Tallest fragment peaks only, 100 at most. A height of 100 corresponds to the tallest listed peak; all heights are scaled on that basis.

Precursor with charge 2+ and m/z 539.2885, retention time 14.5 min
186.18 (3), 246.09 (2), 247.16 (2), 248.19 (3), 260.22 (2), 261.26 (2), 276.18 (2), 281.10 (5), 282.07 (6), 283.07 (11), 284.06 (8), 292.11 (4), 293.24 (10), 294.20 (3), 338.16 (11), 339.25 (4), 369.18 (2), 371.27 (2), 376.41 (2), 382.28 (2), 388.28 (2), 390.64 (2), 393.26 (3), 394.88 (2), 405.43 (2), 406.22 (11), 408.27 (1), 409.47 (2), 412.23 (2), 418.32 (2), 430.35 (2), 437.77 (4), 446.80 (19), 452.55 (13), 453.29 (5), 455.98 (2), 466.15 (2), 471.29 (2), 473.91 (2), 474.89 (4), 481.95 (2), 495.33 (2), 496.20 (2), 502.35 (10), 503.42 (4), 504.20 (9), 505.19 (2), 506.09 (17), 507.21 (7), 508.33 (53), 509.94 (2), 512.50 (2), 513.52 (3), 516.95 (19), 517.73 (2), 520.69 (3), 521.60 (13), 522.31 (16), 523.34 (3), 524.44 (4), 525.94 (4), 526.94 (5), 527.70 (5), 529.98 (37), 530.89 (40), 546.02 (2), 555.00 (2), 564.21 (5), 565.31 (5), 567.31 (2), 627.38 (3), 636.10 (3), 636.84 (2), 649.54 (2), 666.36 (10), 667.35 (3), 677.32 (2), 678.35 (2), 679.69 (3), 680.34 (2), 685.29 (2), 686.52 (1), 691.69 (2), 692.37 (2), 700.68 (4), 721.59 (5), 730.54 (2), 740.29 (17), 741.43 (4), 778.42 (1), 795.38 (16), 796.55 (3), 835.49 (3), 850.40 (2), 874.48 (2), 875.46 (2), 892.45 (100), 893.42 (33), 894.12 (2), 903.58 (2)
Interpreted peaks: 338.16 -> y2; 666.36 -> y5; 795.38 -> y6; 892.45 -> y7; 446.80 -> y7²⁺; 283.07 -> b2; 412.23 -> b3; 740.29 -> b6; 874.48 -> y7-H2O; 529.98 -> parent-H2O²⁺; 667.35 -> y5 M+1; 741.43 -> b6 M+1; 796.55 -> y6 M+1; 893.42 -> y7 M+1
Possible sequences:
1. K[+57.0215]PETINYR, probability 50%
2. [+57.0215]-KPETINYR, probability 40%
Positional isomers that this scan does not fully resolve.
Neutral mass: 1076.562 Da

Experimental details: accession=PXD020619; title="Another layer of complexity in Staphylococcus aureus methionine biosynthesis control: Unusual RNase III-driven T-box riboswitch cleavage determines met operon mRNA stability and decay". Source species: Staphylococcus aureus subsp. aureus str. Newman. Experimental condition: strain: Newman; material: cells; medium: chemically defined medium without methionine; treatment: methionine addition after methionine deprivation; dose: 10 mM methionine; time: 240 min after methionine addition; method: Orbitrap Elite, label-free. Proteins were cut into peptides with trypsin. Fragmented by CID. Fragment tolerance: 0.5 m/z.